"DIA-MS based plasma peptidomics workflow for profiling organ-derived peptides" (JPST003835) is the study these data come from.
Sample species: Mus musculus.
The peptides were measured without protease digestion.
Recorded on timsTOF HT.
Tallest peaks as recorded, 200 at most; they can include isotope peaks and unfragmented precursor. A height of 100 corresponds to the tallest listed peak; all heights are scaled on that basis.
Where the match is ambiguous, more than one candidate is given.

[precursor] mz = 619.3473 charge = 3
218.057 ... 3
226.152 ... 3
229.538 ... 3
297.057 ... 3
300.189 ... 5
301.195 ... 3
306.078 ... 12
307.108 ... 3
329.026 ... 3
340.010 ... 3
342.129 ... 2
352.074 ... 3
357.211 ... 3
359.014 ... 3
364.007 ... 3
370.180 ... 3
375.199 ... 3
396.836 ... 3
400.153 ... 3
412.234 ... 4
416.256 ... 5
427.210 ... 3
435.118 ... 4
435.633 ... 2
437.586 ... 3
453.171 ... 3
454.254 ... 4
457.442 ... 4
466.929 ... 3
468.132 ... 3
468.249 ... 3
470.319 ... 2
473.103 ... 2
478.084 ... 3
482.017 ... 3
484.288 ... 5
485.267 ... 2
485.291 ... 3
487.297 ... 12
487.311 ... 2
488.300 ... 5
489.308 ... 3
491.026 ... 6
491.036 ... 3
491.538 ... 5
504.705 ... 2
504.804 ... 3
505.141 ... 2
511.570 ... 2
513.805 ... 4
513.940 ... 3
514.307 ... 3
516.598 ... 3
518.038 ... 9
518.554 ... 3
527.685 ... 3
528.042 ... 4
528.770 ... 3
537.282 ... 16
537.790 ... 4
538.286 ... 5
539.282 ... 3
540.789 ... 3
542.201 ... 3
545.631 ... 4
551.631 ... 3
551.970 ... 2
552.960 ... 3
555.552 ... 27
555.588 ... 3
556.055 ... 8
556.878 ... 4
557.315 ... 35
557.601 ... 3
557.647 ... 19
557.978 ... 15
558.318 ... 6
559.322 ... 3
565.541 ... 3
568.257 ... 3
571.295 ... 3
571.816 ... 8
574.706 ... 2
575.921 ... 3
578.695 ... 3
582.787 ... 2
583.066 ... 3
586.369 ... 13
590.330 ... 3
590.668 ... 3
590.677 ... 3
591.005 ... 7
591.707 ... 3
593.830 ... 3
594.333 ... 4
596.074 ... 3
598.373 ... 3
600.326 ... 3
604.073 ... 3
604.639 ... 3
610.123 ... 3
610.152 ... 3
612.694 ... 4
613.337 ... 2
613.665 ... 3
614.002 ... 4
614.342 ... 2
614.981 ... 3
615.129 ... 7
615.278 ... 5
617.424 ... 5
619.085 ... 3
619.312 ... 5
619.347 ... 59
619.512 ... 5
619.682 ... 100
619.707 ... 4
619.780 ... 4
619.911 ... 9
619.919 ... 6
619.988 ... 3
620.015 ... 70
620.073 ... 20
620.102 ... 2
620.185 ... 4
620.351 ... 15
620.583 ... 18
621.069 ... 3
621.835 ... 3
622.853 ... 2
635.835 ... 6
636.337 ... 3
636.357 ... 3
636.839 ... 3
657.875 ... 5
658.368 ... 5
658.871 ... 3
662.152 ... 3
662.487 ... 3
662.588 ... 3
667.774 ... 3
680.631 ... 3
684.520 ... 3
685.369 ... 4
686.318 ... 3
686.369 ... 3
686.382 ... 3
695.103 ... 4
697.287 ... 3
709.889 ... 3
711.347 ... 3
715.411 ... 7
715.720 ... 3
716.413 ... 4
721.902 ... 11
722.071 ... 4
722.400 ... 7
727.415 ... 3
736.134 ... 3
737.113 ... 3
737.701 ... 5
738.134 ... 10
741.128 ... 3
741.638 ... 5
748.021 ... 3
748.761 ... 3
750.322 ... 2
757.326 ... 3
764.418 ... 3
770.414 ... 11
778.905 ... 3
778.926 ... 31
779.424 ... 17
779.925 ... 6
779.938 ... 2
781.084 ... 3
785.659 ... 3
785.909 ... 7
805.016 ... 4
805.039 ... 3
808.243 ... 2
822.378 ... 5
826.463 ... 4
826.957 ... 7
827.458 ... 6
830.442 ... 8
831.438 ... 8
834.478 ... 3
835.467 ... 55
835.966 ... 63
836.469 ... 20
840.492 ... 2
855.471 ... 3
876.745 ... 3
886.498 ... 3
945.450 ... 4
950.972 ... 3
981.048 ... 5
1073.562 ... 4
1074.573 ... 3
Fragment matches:
416.256 → y3+ +QLR
487.297 → y4+ +A
586.369 → y5+ +V
715.411 → y6+ +E
830.442 → y7+ +D
945.450 → y8+ +D
1073.562 → y9+ +K
537.282 → y9++
593.830 → y10++ +L
657.875 → y11++ +K
721.902 → y12++ +Q
778.926 → y13++ +N
835.467 → y14++ +I
557.315 → y14+++
300.189 → b3+ +SVI
513.805 → b9++
635.835 → b11++ +DE
685.369 → b12++ +V
528.770 → y9-NH3++
770.414 → y13-NH3++
826.463 → y14-H2O++
826.957 → y14-NH3++
504.804 → b9-H2O++
613.337 → p-H2O+++
619.347 → p+++
357.211 → internal LKD
484.288 → internal INQK
485.291 → internal INQK iso1
488.300 → y4+ iso1
514.307 → b9++ iso1
557.647 → y14+++ iso1
557.978 → y14+++ iso2
558.318 → y14+++ iso3
594.333 → y10++ iso1
619.682 → p+++ iso1
636.337 → b11++ iso1
636.839 → b11++ iso2
716.413 → y6+ iso1
722.400 → y12++ iso1
779.424 → y13++ iso1
779.925 → y13++ iso2
827.458 → y14-NH3++ iso1
831.438 → y7+ iso1
835.966 → y14++ iso1
836.469 → y14++ iso2
1074.573 → y9+ iso1
Proposed peptide: SVINQKLKDDEVAQLR (confidence 99%)
PTMs: none | Molecular formula: C79H138N24O27 | Monoisotopic mass: 1855.0163 Da | Precursor mass error: +2.0 ppm | Share of listed intensity explained: 48% | Backbone bonds with an ion: 12 of 15 | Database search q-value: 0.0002 | Observed mass: 1855.020 Da | Order not shown by the fragments: S1-V2, Q14-R16